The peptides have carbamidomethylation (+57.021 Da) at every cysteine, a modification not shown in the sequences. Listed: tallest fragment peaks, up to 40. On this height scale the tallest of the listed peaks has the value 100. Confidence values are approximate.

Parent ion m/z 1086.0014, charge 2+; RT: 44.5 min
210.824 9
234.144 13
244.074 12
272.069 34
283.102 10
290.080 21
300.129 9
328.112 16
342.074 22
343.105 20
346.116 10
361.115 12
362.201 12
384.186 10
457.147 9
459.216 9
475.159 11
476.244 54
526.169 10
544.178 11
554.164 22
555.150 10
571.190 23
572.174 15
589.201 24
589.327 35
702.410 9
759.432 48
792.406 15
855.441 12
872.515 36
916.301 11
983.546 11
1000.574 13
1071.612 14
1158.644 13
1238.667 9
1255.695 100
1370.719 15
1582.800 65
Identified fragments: 234.14 -> y_2 +SK, 362.20 -> y_3 +Q, 476.24 -> y_4 +N, 589.33 -> y_5 +I, 702.41 -> y_6 +L, 759.43 -> y_7 +G, 872.52 -> y_8 +L, 1000.57 -> y_9 +Q, 1071.61 -> y_10 +A, 1158.64 -> y_11 +S, 1255.70 -> y_12 +P, 1370.72 -> y_13 +D, 1582.80 -> y_15 +PD, 290.08 -> b_2 +EC, 361.12 -> b_3 +A, 475.16 -> b_4 +N, 589.20 -> b_5 +N, 916.30 -> b_8 +PDD, 459.22 -> y_4-NH3, 983.55 -> y_9-NH3, 1238.67 -> y_12-NH3, 272.07 -> b_2-H2O, 343.11 -> b_3-H2O, 457.15 -> b_4-H2O, 571.19 -> b_5-H2O, 572.17 -> b_5-NH3, 300.13 -> int ANN, 328.11 -> int PDD, 346.12 -> int CAN, 384.19 -> int PSAQ
Match: ECANNPDDPSAQLGLINQSK
Posterior probability: 99%
Chemical formula: C88H143N27O35S; Calculated monoisotopic mass: 2169.9961 Da; Precursor mass error: -3.6 ppm; Cleavages seen: 16 of 19; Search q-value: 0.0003; Neutral mass: 2169.988 Da

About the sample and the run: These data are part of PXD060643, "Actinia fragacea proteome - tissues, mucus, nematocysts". Organism: Actinia fragacea. Digestion protease: trypsin. Mass spectrometer: Q Exactive HF.